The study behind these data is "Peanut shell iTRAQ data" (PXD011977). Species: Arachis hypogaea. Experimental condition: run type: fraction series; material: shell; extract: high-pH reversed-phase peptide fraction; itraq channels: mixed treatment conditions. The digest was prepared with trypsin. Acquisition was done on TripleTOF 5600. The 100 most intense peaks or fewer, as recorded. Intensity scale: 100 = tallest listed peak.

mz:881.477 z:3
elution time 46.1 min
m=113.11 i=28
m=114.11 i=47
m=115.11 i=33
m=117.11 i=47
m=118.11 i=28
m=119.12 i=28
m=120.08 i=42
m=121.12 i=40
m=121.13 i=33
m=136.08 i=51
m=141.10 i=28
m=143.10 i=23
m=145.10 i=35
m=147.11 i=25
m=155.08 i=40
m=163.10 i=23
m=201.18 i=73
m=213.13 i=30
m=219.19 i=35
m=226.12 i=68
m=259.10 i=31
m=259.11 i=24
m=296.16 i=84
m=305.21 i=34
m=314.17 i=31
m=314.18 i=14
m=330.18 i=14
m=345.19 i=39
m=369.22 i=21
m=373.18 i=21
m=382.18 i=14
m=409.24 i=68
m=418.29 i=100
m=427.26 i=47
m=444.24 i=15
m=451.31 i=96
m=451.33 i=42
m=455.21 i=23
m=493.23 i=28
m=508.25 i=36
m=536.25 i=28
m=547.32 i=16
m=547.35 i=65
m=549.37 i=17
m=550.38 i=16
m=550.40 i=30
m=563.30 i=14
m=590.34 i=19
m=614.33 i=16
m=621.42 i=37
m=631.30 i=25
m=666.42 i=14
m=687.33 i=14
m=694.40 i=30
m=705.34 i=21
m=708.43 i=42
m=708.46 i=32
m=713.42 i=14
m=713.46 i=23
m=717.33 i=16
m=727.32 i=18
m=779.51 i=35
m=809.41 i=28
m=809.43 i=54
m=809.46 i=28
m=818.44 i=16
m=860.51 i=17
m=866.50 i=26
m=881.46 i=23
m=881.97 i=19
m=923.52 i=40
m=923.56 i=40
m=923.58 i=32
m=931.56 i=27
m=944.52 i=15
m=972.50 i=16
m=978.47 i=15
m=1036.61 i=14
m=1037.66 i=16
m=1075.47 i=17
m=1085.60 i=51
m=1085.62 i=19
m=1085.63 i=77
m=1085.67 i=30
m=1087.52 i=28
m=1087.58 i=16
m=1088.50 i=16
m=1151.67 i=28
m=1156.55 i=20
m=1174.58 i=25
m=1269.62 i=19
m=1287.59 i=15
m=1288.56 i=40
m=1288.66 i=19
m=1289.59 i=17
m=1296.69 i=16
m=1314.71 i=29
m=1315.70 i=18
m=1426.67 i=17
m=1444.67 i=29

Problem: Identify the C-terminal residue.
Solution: Lysine, K.

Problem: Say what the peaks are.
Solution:
113.11,reporter ion
114.11,reporter ion
115.11,reporter ion
117.11,reporter ion
118.11,reporter ion
119.12,reporter ion
121.12,reporter ion
136.08,Imm-Y
226.12,internal-PGA
305.21,cleaved tag
418.29,b1
451.31,y1
536.25,internal-PGAFY
547.35,b2
550.38,y2
666.42,a3
694.40,b3
713.46,y3
809.43,b4
860.51,y4
881.46,parent^3
931.56,y5
972.50,b5
1085.63,y7
1087.52,b6
1156.55,b7-H2O
1174.58,b7
1426.67,b10-H2O
1444.67,b10

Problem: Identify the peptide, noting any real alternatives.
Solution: (itraq8)-IEFDYDSNVGIPGAFYVK(itraq8) (0.99)

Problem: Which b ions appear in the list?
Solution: b1, b2, b3, b4, b5, b6, b7 and b10.